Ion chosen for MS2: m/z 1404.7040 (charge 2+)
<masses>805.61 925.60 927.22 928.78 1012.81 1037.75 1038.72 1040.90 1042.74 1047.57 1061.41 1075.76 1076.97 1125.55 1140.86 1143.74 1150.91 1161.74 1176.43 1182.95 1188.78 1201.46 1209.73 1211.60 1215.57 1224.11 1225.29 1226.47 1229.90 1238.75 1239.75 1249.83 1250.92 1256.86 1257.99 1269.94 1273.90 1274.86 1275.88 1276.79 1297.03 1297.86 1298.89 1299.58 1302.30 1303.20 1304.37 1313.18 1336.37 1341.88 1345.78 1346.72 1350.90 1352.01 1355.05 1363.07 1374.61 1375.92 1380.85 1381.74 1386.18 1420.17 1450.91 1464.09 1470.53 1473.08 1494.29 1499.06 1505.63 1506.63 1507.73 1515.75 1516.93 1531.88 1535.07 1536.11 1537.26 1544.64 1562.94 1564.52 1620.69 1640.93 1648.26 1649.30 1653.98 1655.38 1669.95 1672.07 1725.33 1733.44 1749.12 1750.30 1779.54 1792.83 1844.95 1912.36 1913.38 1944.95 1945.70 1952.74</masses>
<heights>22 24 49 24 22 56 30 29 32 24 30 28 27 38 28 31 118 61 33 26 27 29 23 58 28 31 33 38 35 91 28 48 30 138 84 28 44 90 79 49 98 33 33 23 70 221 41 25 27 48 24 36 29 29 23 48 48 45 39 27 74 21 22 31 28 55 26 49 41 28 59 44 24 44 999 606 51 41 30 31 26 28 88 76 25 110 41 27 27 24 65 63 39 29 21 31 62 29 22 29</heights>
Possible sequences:
- EVTDFASFYTLPSTVIGNEQYSVLK (strong)
Modifications: none
Chemical formula: C129H194N28O42
Calculated mass: 2807.3905 Da
Error: +1.0 ppm
Cleavages seen: 7 of 24
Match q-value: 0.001
Measured neutral mass: 2807.393 Da
Identified fragments: {"1037.75": "y(9)", "1150.91": "y(10) +I", "1249.83": "y(11) +V", "1350.90": "y(12) +T", "1535.07": "y(14) +PS", "1648.26": "y(15) +L", "1749.12": "y(16) +T", "1161.74": "b(10)", "1274.86": "b(11) +L", "1042.74": "b(9)-H2O", "1143.74": "b(10)-H2O", "1256.86": "b(11)-H2O", "1640.93": "b(15)-H2O", "1038.72": "y(9) iso1", "1250.92": "y(11) iso1", "1257.99": "b(11)-H2O iso1", "1275.88": "b(11) iso1", "1352.01": "y(12) iso1", "1536.11": "y(14) iso1", "1649.30": "y(15) iso1", "1750.30": "y(16) iso1"}

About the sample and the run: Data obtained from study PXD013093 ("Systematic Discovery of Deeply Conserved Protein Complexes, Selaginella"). The sample was sourced from Selaginella moellendorffii. Sample details: run type: fraction series; material: green tissue; extract: native protein extract, size exclusion chromatography; fraction: SEC fraction 30. Enzymatic digestion was performed using trypsin. Acquisition instrument: Orbitrap Fusion Lumos. Expect fragment mass errors of up to 0.5 m/z.